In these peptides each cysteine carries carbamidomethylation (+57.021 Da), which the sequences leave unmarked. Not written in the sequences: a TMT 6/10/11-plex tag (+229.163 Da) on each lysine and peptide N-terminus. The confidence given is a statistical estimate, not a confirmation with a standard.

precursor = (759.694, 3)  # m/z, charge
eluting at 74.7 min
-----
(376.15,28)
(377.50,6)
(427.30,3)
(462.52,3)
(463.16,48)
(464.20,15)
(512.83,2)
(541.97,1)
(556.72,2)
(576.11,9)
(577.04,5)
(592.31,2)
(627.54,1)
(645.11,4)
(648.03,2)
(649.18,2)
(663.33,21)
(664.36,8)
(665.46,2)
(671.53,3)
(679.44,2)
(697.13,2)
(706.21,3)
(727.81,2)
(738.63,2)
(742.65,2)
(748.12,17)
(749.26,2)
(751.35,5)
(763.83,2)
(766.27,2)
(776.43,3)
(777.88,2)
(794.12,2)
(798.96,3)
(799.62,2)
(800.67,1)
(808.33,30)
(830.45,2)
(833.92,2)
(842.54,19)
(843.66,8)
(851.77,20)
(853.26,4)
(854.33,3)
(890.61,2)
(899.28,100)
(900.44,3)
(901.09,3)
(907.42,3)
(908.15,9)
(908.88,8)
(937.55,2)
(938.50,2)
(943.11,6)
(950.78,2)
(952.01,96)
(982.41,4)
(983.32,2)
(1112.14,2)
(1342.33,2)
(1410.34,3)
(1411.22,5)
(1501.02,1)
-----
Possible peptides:
- TTCSSSEEDDCISLSK - 0.99
Formula: C85[13C]8H155N21[15N]2O38S2
Monoisotopic mass: 2276.0554 Da
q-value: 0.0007
Protein match: Mitochondrial fission regulator 1-like (Mtfr1l, Q9CWE0)
Residues: 217-232
Taxon: Mus musculus
Precursor neutral mass: 2276.060 Da
Peak labels:
-----
(376.15,28) <y1>
(377.50,6) <none>
(427.30,3) <none>
(462.52,3) <none>
(463.16,48) <y2>
(464.20,15) <y2 iso1>
(512.83,2) <none>
(541.97,1) <none>
(556.72,2) <none>
(576.11,9) <y3>
(577.04,5) <none>
(592.31,2) <none>
(627.54,1) <none>
(645.11,4) <none>
(648.03,2) <none>
(649.18,2) <none>
(663.33,21) <y4>
(664.36,8) <y4 iso1>
(665.46,2) <none>
(671.53,3) <none>
(679.44,2) <none>
(697.13,2) <none>
(706.21,3) <none>
(727.81,2) <none>
(738.63,2) <none>
(742.65,2) <none>
(748.12,17) <b5-H2O or y11-NH3^2+>
(749.26,2) <none>
(751.35,5) <b11^2+>
(763.83,2) <none>
(766.27,2) <b5>
(776.43,3) <y5>
(777.88,2) <none>
(794.12,2) <none>
(798.96,3) <none>
(799.62,2) <none>
(800.67,1) <none>
(808.33,30) <b12^2+>
(830.45,2) <none>
(833.92,2) <none>
(842.54,19) <none>
(843.66,8) <none>
(851.77,20) <b13^2+>
(853.26,4) <b6>
(854.33,3) <b6 iso1>
(890.61,2) <none>
(899.28,100) <b14-H2O^2+>
(900.44,3) <none>
(901.09,3) <none>
(907.42,3) <none>
(908.15,9) <b14^2+>
(908.88,8) <none>
(937.55,2) <none>
(938.50,2) <none>
(943.11,6) <none>
(950.78,2) <none>
(952.01,96) <none>
(982.41,4) <b7>
(983.32,2) <b7 iso1>
(1112.14,2) <none>
(1342.33,2) <none>
(1410.34,3) <none>
(1411.22,5) <none>
(1501.02,1) <none>
-----

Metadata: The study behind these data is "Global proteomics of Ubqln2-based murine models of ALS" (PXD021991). Species listed for the study: Homo sapiens and Mus musculus. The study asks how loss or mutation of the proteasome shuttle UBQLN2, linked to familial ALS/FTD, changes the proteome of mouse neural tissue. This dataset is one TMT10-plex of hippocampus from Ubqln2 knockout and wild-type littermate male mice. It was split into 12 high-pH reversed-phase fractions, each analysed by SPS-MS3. The protease used was trypsin. Fragmentation was carried out by CID. MS2 resolution: low (0.5 m/z tolerance).